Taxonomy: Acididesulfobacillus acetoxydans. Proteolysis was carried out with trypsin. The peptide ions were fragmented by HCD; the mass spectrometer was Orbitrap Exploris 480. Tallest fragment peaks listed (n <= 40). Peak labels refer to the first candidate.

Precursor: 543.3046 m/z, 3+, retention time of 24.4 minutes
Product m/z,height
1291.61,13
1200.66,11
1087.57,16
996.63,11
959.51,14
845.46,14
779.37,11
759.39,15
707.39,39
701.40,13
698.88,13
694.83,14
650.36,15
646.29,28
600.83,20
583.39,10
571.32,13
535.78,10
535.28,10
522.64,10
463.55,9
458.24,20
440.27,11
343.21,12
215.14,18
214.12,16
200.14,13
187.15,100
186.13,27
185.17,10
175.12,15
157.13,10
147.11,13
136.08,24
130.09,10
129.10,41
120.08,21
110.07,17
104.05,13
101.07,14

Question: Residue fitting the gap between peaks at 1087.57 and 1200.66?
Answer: It works out to 113.09, which fits leucine or isoleucine (L/I) (residue mass 113.08).

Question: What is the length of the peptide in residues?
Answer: Peptide length = 13 residues.

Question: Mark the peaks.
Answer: 101.07: immonium Q, 110.07: immonium H, 129.10: y1-H2O+, 130.09: y1-NH3+, 136.08: immonium Y, 147.11: y1+, 186.13: int NV-CO, 187.15: a2+, 214.12: int NV, 215.14: b2+, 440.27: y3+, 535.28: y8-H2O++, 535.78: y8-NH3++, 600.83: y9++, 650.36: y10++, 698.88: y11-NH3++, 707.39: y11++, 845.46: y6+, 959.51: y7+, 1087.57: y8+, 1200.66: y9+

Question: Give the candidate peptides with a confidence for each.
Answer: TLNVLQNLYERHK
Confidence: 99%
Alternatives: none close
Another precursor seems to contribute: TRIHDTEHWDPPATGAGIGMIDAPR, charge 5, m/z 543.67; its peaks: 175.12: y1+, 343.21: y3+, 458.24: y4+, 571.32: y5+, 759.39: y7+